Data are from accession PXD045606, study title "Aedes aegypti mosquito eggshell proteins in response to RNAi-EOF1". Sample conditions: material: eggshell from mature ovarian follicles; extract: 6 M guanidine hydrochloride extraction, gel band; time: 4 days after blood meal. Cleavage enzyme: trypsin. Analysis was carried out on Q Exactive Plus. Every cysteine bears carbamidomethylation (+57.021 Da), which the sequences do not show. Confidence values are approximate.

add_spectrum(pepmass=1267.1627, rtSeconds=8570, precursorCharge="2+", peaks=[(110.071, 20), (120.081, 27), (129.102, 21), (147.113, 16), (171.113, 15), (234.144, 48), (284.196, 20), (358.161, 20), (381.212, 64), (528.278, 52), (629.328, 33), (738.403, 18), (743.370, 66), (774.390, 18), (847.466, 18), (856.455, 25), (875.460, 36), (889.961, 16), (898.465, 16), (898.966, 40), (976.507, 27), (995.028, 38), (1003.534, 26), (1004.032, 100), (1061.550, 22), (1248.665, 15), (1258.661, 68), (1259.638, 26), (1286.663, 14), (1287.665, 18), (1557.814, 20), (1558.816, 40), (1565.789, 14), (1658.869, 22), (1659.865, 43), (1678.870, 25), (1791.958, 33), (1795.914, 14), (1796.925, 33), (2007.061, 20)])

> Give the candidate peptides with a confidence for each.
1) GLLEDPIHTGTLSETLINTFFSK (confidence 0.99)

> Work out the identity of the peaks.
y1 +K (147.113), y2 +S (234.144), y3 +F (381.212), y4 +F (528.278), y5 +T (629.328), y6 +N (743.370), y7 +I (856.455), y11 (1286.663), y14 +GTL (1557.814), y15 +T (1658.869), y16 +H (1795.914), y16 2+ (898.465), b2 +GL (171.113), b3 +L (284.196), b7 (738.403), b8 +H (875.460), b9 +T (976.507), y1-H2O (129.102), b16-H2O (1659.865), a8 (847.466), int(LED) (358.161), imm(H) (110.071), imm(F) (120.081), y11 isotope (1287.665)